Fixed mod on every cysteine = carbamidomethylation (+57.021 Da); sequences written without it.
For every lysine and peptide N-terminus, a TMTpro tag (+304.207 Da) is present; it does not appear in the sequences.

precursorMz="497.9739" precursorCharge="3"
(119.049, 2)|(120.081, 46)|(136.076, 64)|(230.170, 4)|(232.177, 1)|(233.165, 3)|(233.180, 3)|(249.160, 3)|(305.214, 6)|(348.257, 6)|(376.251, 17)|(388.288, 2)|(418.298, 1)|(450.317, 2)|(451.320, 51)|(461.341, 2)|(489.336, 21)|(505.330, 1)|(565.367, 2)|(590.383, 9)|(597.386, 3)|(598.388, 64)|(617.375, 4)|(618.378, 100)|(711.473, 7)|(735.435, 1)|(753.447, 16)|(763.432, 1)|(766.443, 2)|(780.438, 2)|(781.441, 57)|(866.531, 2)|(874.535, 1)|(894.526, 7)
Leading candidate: ALEYLFK (60%); or ALEYIFK (40%)
I/L variants: identical fragment masses.
Neutral mass: 1490.900 Da
Marked peaks under the best match: 120.081 imm(F), 136.076 imm(Y), 305.214 whole tag, 348.257 a1, 376.251 b1, 451.320 y1, 461.341 a2, 489.336 b2, 590.383 a3, 598.388 y2, 618.378 b3, 711.473 y3, 753.447 a4, 763.432 b4-H2O, 781.441 b4, 866.531 a5, 874.535 y4, 894.526 b5

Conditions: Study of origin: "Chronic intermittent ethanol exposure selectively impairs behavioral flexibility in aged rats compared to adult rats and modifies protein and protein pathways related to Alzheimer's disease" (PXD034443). The sample analysed here came from Rattus norvegicus. Experimental condition: material: hippocampus; time: aged (70 weeks old at start); tmt mix: ethanol gavage and water gavage rats; fraction: 5. The peptides result from digestion with trypsin. The spectra were recorded on Q Exactive HF.